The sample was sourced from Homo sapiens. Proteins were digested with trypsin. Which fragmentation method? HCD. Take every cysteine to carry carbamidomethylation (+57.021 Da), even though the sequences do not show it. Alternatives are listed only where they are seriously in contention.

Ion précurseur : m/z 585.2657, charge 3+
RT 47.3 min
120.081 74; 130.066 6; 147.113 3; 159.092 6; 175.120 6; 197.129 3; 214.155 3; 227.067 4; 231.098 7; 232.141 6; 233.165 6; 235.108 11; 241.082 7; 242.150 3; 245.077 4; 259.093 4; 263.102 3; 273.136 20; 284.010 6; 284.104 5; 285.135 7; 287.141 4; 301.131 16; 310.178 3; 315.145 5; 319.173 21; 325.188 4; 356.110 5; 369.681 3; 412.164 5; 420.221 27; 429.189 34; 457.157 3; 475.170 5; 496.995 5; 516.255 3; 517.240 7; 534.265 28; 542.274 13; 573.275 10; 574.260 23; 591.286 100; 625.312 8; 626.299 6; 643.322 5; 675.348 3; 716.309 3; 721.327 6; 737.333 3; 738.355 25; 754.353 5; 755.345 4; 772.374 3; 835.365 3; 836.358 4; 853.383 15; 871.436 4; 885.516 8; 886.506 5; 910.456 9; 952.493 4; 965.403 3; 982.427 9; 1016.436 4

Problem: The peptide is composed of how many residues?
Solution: Residue count: 15.

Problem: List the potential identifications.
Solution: NWQLTEEDFGNTSGR (confidence 0.99)

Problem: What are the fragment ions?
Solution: 591.286 [y6] | 120.081 [F immonium] | 429.189 [b3] | 534.265 [y5] | 420.221 [y4] | 738.355 [y7] | 574.260 [y6-NH3] | 319.173 [y3] | 273.136 [a2] | 301.131 [b2] | 853.383 [y8] | 542.274 [b4] | 235.108 [internal DF-CO] | 573.275 [y6-H2O] | 982.427 [y9] | 625.312 [b5-H2O] | 231.098 [internal TE] | 241.082 [internal EE-H2O] | 517.240 [y5-NH3] | 626.299 [b5-NH3] | 232.141 [y2] | 175.120 [y1] | 159.092 [W immonium] | 721.327 [y7-NH3] | 643.322 [b5] | 754.353 [b6-H2O] | 412.164 [b3-NH3] | 475.170 [internal TEED] | 315.145 [internal WQ] | 284.104 [b2-NH3] | 836.358 [y8-NH3] | 259.093 [internal EE] | 1016.436 [b8] | 287.141 [y6-H2O^2+] | 227.067 [internal ED-H2O] | 245.077 [internal ED] | 755.345 [b6-NH3] | 263.102 [internal DF] | 835.365 [y8-H2O] | 516.255 [y5-H2O] | 965.403 [y9-NH3] | 369.681 [y7^2+] | 242.150 [internal QL] | 214.155 [internal QL-CO]

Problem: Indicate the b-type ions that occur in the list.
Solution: b2, b3, b4, b5 and b8.

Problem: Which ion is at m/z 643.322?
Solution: The ion b5 gives the peak at m/z 643.322; it corresponds to the first 5 residues (NWQLT), charge 1+.

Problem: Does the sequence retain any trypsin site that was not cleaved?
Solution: None present.

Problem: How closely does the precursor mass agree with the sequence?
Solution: Calculated m/z 585.2641 implies an error of +2.8 ppm.